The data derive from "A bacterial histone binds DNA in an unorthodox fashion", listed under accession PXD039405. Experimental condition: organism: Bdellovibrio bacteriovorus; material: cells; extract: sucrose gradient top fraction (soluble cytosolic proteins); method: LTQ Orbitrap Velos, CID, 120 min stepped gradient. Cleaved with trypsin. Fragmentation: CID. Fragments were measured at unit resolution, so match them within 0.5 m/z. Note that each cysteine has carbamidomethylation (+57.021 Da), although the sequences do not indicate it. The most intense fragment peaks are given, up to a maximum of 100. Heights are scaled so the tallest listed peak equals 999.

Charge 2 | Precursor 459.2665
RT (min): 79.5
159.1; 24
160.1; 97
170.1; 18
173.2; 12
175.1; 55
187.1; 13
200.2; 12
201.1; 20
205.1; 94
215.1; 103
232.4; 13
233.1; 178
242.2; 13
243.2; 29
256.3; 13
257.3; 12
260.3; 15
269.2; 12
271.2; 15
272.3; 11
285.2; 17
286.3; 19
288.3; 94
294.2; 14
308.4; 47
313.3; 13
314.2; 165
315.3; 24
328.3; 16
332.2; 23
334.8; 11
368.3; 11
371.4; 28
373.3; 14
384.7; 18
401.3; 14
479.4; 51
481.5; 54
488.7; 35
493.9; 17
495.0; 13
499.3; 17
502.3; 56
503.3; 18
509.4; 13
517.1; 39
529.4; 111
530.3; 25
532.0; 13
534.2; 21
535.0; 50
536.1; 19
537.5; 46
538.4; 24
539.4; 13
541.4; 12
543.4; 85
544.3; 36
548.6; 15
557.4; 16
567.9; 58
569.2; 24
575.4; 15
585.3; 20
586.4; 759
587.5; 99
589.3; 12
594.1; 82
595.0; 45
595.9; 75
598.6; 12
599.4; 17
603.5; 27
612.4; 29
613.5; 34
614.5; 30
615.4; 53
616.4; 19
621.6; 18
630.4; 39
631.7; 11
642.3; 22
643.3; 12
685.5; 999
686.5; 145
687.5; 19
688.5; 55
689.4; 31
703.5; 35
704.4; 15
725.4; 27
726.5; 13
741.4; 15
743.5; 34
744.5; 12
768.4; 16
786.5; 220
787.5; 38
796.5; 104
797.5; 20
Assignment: MTVGQIIR
Confidence in the match: high, 99%
Formula: C39H72N12O11S; Precursor mass error: +2.2 ppm; Share of listed intensity explained: 60%; Bond coverage: 6 of 7
Labelled peaks: y1 (175.1), a2 (205.1), b2-H2O (215.1), b2 (233.1), y2 (288.3), b3-H2O (314.2), b3 (332.2), y4 (529.4), y4 isotope (530.3), y5 (586.4), y5 isotope (587.5), b6-H2O (612.4), b6 (630.4), y6 (685.5), y6 isotope (686.5), b7-H2O (725.4), b7-H2O isotope (726.5), b7 (743.5), b7 isotope (744.5), y7 (786.5), y7 isotope (787.5)